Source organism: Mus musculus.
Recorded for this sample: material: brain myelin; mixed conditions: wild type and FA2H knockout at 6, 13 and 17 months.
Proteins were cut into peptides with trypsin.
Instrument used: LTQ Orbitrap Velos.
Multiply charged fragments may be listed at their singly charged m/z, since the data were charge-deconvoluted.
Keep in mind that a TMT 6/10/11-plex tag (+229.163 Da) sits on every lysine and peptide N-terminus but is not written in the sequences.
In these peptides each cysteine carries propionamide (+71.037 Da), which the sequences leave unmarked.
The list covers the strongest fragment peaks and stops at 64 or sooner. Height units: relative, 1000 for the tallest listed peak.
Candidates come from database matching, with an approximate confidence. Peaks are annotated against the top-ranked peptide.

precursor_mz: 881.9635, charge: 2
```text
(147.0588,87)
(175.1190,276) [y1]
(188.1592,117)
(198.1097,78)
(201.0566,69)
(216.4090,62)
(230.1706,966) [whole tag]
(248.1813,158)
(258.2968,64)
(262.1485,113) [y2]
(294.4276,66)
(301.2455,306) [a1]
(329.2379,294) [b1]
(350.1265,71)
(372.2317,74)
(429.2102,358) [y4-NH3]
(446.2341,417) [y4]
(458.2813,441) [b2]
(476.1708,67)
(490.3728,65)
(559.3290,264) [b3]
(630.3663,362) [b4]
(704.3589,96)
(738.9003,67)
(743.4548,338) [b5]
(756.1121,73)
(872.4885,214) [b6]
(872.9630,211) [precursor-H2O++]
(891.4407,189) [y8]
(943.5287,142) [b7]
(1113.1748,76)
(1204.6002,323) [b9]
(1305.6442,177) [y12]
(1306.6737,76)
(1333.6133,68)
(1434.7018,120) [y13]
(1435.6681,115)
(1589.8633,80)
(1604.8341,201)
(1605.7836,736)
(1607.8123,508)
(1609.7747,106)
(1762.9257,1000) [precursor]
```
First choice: VETALEACSLPSSR [very strong]
PTMs: only the fixed ones | Precursor mass error: -0.5 ppm | Share of listed intensity explained: 67% | Protein match: 1-phosphatidylinositol 4,5-bisphosphate phosphodiesterase beta-1 (Plcb1, Q9Z1B3) | Protein's organism: Mus musculus | Observed mass: 1761.912 Da | Residues whose order the peaks leave open: C8-S9, P11-S12